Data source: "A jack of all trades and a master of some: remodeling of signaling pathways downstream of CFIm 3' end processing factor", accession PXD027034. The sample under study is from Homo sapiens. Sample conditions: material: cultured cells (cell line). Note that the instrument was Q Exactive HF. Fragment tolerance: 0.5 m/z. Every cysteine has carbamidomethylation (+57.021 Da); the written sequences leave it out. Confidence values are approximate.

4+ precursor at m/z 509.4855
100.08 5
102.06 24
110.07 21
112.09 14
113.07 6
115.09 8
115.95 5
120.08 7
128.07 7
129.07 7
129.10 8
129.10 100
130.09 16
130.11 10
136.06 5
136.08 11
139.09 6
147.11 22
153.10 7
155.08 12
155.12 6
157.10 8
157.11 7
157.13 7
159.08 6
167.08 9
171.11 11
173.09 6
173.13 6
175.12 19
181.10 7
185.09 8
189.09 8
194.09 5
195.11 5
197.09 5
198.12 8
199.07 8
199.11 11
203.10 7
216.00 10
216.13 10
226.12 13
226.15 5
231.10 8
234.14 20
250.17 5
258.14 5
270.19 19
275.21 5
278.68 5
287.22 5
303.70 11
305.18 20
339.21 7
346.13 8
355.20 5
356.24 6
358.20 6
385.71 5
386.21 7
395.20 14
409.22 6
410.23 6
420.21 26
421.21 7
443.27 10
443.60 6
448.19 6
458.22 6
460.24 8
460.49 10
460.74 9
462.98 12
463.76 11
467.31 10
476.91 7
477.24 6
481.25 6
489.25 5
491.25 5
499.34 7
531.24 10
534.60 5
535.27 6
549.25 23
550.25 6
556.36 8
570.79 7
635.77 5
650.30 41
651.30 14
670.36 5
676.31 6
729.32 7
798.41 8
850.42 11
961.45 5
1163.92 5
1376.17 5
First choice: unknown
Observed mass: 2033.913 Da